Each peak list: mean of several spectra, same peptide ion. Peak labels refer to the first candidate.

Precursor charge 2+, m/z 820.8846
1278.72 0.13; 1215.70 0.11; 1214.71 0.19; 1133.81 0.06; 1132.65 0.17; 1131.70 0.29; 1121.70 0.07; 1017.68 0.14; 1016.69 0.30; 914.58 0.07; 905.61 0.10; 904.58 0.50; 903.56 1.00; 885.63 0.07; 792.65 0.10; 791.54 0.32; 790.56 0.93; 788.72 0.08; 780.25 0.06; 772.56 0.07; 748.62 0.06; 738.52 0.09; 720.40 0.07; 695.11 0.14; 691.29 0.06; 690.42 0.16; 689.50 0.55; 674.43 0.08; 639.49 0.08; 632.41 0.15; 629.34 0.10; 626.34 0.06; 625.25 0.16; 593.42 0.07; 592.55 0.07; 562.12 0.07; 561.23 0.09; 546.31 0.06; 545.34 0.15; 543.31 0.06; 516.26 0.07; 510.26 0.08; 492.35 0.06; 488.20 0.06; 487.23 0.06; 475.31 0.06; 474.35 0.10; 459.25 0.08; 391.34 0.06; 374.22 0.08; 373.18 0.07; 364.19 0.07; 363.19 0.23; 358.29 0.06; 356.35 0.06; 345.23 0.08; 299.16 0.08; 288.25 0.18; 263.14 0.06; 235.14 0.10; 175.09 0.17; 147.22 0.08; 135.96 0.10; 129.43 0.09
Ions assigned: 175.09 is y1, 288.25 is y2, 474.35 is y4, 545.34 is y5, 632.41 is y6, 689.50 is y7, 790.56 is y8, 903.56 is y9, 1016.69 is y10, 1131.70 is y11, 1278.72 is y12, 235.14 is b2, 363.19 is b3, 510.26 is b4, 625.25 is b5, 772.56 is y8-H2O, 885.63 is y9-H2O, 695.11 is y13-H2O++, 345.23 is b3-H2O, 492.35 is b4-H2O, 720.40 is b6-H2O, 738.52 is y14-H2O++ or b6, 364.19 is b3 isotope, 546.31 is y5 isotope, 626.34 is b5 isotope, 690.42 is y7 isotope, 791.54 is y8 isotope, 904.58 is y9 isotope, 1017.68 is y10 isotope, 1132.65 is y11 isotope
Suggested sequence: M[Oxidation]SQM[Oxidation]DILTGSAGEIR [confident]
PTMs: oxidation on M1 and oxidation on M4
Elemental formula: C65H113N19O26S2
Theoretical neutral mass: 1639.7546 Da
Backbone bonds with an ion: 12 of 14
Order not fixed by the main ion series: M1-S2, G12-E13

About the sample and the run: Sample: Zea mays. Peptide fragmentation: HCD. Low-resolution MS/MS; allow 0.5 m/z on fragment masses.